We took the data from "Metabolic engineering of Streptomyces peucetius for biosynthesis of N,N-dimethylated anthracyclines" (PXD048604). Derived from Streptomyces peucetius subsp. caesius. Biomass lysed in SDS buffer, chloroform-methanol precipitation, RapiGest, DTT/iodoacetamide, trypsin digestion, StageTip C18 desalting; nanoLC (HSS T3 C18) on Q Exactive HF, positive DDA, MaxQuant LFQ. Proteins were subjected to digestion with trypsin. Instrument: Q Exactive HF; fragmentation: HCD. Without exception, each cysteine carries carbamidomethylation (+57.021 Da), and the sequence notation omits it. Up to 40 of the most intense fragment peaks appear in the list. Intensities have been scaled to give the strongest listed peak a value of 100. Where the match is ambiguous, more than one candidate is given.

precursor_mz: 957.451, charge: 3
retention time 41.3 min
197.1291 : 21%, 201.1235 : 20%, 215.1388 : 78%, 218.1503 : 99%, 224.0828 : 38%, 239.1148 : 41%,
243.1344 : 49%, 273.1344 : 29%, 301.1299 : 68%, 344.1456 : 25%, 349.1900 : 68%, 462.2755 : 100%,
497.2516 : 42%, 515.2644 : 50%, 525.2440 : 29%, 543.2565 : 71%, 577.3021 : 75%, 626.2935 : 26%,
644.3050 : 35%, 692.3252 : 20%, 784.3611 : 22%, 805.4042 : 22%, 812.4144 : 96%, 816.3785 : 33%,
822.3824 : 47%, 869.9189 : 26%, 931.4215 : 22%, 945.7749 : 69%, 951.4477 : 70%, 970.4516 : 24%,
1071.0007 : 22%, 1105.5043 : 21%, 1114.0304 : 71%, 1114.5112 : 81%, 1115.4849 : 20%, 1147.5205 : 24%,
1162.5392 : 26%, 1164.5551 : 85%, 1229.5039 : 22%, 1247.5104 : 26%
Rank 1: ELYHTSAESNN[Deamidated]GRFSNKEIDDLMAK - very strong, 98%
Modifications: deamidation on N11 | Formula: C121H188N34O45S | Intensity explained: 81% | Backbone bonds with an ion: 13 of 24 | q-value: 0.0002 | Neutral mass: 2869.331 Da
Ion assignments: 201.1235 -> y2-NH3 | 215.1388 -> a2 | 218.1503 -> y2 | 239.1148 -> int(HT) | 243.1344 -> b2 | 273.1344 -> int(YH-CO) | 301.1299 -> int(YH) | 344.1456 -> int(IDD) | 349.1900 -> y3 | 462.2755 -> y4 | 515.2644 -> a4 | 525.2440 -> b4-H2O | 543.2565 -> b4 | 577.3021 -> y5 | 626.2935 -> b5-H2O | 644.3050 -> b5 | 692.3252 -> y6 | 784.3611 -> b7-H2O | 805.4042 -> y7 | 812.4144 -> y14^2 | 822.3824 -> y22^3 | 869.9189 -> y15^2 | 931.4215 -> b8 | 951.4477 -> precursor-H2O^3 | 970.4516 -> y17^2 | 1105.5043 -> y20-NH3^2 | 1114.0304 -> y20^2 | 1147.5205 -> b20^2 | 1164.5551 -> y21^2 | 1229.5039 -> b11-H2O | 1247.5104 -> b11